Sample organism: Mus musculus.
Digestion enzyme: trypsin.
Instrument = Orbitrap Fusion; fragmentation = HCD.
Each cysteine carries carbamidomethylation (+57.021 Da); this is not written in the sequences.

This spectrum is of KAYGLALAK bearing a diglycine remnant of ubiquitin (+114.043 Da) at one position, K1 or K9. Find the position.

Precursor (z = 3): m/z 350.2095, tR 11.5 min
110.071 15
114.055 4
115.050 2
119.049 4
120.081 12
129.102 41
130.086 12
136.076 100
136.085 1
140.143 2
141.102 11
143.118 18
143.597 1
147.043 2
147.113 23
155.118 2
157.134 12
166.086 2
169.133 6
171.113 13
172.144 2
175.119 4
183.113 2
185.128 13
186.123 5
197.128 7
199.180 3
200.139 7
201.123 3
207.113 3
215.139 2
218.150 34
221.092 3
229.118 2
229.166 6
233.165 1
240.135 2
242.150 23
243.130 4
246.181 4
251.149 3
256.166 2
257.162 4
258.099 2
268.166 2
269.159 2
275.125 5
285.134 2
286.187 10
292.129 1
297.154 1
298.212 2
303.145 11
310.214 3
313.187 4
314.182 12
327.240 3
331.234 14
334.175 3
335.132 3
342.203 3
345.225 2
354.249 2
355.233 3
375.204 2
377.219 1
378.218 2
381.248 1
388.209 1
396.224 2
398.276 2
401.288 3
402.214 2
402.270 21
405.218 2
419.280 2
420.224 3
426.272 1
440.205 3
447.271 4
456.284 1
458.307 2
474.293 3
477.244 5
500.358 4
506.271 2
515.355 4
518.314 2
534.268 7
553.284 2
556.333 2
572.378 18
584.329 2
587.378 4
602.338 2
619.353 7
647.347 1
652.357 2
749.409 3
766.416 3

Judged by y_1 at 147.113, y_2 at 218.150 and y_4 at 402.270, the fit is to K1 and not to K9. Site assignment: K1 (K[GG]AYGLALAK).

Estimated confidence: confident, 99%
Fragment annotation:
129.102,y_1-H2O
130.086,y_1-NH3
136.076,imm. Y
143.118,GL-CO internal
147.113,y_1
157.134,LA-CO internal
171.113,GL internal
185.128,LA internal
200.139,y_2-H2O
201.123,y_2-NH3
218.150,y_2
221.092,YG internal
242.150,GLA internal
256.166,ALA internal
286.187,a_2
292.129,AYG internal
297.154,b_2-NH3
298.212,LAL internal
314.182,b_2
331.234,y_3
334.175,YGL internal
355.233,GLAL internal
402.270,y_4
477.244,b_3
506.271,a_4
515.355,y_5
534.268,b_4
572.378,y_6
619.353,a_5
647.347,b_5